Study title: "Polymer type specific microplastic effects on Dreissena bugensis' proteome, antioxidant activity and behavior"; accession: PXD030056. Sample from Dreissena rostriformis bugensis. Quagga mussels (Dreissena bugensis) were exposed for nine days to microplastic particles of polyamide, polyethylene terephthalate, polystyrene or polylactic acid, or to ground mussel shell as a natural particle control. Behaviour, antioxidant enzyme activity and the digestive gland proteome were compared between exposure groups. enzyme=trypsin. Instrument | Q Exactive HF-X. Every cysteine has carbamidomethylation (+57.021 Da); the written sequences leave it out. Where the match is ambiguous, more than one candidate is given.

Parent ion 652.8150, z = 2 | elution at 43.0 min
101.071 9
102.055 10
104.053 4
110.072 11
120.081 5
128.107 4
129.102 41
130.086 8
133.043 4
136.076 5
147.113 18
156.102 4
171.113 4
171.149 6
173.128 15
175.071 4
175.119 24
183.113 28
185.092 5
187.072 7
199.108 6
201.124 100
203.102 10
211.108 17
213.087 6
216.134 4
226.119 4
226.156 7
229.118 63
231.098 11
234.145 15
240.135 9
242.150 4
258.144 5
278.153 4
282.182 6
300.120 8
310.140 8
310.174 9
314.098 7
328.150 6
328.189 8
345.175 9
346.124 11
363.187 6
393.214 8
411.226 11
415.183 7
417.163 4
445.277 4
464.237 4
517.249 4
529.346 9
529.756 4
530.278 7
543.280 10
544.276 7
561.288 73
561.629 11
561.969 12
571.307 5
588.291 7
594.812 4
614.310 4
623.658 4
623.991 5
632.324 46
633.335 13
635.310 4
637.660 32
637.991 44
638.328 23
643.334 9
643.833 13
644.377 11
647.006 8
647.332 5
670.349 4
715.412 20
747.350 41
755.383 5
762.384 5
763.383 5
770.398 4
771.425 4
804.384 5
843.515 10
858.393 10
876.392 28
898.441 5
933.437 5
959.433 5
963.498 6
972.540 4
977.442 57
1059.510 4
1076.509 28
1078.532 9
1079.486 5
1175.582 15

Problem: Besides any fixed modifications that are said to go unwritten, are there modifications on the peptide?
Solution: The answer is no.

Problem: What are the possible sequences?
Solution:
1. EVVTEDAPTESK | 99%

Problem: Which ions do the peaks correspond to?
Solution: 102.055 a1 | 129.102 y1-H2O | 130.086 y1-NH3 | 147.113 y1 | 171.113 int(PT-CO) | 187.072 int(DA) | 199.108 int(PT) | 201.124 a2 | 203.102 int(TE-CO) | 211.108 b2-H2O | 213.087 int(TE-H2O) | 216.134 y2-H2O | 229.118 b2 | 231.098 int(TE) | 234.145 y2 | 310.140 int(PTE-H2O) | 310.174 b3-H2O | 328.150 int(PTE) | 328.189 b3 | 345.175 y3-H2O | 346.124 int(TED) | 363.187 y3 | 411.226 b4-H2O | 415.183 int(PTES) | 417.163 int(TEDA) | 464.237 y4 | 529.756 y10-H2O++ | 543.280 y5-H2O | 561.288 y5 | 588.291 y11++ | 614.310 y6-H2O | 632.324 y6 | 747.350 y7 | 876.392 y8 | 959.433 y9-H2O | 977.442 y9 | 1076.509 y10 | 1175.582 y11

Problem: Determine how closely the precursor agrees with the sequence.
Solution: Using the theoretical m/z of 652.8144, one obtains an error of +0.8 ppm.